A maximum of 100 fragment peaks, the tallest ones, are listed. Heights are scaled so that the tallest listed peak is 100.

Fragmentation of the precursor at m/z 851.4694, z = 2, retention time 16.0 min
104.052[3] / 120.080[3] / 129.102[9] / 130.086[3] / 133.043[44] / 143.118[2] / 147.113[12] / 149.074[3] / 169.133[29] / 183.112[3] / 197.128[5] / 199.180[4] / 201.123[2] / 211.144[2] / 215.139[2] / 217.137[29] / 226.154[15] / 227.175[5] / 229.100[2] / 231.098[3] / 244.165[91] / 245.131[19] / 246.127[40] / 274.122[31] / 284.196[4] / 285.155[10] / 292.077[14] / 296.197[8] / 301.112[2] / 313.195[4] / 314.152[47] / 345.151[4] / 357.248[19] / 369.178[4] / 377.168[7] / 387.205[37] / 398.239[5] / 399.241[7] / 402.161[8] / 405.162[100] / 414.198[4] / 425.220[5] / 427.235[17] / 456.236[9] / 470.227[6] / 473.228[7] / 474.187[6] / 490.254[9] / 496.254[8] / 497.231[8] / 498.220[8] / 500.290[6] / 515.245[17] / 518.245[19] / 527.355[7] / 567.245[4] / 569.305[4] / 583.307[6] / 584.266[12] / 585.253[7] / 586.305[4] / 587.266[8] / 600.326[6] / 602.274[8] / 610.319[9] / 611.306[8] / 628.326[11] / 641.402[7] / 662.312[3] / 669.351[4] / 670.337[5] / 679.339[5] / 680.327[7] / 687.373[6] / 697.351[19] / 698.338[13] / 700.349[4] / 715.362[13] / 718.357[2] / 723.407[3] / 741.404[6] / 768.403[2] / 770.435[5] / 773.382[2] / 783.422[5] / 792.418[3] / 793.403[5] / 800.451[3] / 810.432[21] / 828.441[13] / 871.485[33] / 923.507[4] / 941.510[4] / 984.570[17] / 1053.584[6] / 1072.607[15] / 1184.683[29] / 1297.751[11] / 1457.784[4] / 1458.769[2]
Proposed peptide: LMC[+57.0215]LLSITENGLIPK - almost certain
Modifications: carbamidomethylation on C3; Precursor mass error: +2.2 ppm; Explained intensity: 51%; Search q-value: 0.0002
Peaks accounted for: 405.162 b3, 244.165 y2, 133.043 imm(C(cam)), 387.205 int. C[+57.0215]LL, 871.485 y8, 217.137 a2, 1184.683 y11, 518.245 b4, 245.131 b2, 357.248 y3, 984.570 y9, 427.235 y8-H2O 2+, 226.154 y2-H2O, 147.113 y1, 285.155 int. NGL, 129.102 y1-H2O, 490.254 a4, 402.161 int. TENG, 377.168 a3, 641.402 y6, 527.355 y5, 1053.584 y10-H2O, 398.239 int. NGLI, 770.435 y7, 700.349 b6-H2O, 414.198 int. ENGL, 284.196 int. GLI, 1457.784 y13, 130.086 y1-NH3, 104.052 imm(M), 718.357 b6, 1458.769 b13, 301.112 int. ENG

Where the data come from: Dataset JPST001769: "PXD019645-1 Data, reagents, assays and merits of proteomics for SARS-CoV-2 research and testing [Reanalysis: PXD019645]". The digesting enzyme was trypsin. These spectra were measured on Orbitrap Fusion Lumos.